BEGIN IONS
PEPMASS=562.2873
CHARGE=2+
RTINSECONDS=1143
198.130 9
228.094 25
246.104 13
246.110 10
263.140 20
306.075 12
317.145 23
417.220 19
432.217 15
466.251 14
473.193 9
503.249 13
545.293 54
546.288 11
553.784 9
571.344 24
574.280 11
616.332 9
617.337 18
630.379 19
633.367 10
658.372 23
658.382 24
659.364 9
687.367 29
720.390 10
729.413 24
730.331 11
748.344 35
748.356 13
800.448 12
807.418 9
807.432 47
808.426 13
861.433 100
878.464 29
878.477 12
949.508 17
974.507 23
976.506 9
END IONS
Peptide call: SSAASSKELLM
Match confidence: confident, 99%
Modifications: none
Molecular formula: C46H82N12O18S
Calculated monoisotopic mass: 1122.5591 Da
Error: +0.9 ppm
Share of listed intensity explained: 50%
Protein: Elongation factor Ts, mitochondrial (Tsfm, Q9CZR8)
Protein positions: 40-50
Species: Mus musculus
Precursor neutral mass: 1122.560 Da
Peak assignments: b3-H2O at 228.09; b3 at 246.11; y2 at 263.14; b4 at 317.15; y9-H2O^2+ at 466.25; b6-H2O at 473.19; prec-NH3^2+ at 553.78; y5-NH3 at 616.33; y5 at 633.37; y6 at 720.39; b8-H2O at 730.33; b8 at 748.34; y7 at 807.43; b9 at 861.43; y8 at 878.46; y9 at 949.51; b10 at 974.51

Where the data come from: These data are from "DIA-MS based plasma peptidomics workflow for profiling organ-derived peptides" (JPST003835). Species of origin: Mus musculus. Sample conditions: material: kidney; extract: endogenous peptide extract. Protease digestion: not performed. Acquisition was done on timsTOF HT.